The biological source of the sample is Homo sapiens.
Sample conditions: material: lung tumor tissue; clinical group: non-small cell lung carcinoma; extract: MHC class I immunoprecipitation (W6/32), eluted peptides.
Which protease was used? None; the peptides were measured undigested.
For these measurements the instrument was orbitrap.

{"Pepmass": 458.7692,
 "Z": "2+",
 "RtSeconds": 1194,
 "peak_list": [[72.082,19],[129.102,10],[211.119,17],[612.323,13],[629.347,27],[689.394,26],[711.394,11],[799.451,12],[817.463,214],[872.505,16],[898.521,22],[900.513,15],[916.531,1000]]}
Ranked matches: {"ARTSGRVAV": 0.90}
Modifications: none; Mass error: -1.3 ppm; Matched intensity: 80%; Backbone bonds with an ion: 3 of 8; Taxon: Homo sapiens
Peaks accounted for: 916.53 [parent], 629.35 [b6], 689.39 [y7], 72.08 [V immonium], 211.12 [b2-NH3], 612.32 [b6-NH3], 799.45 [b8], 711.39 [b7-NH3]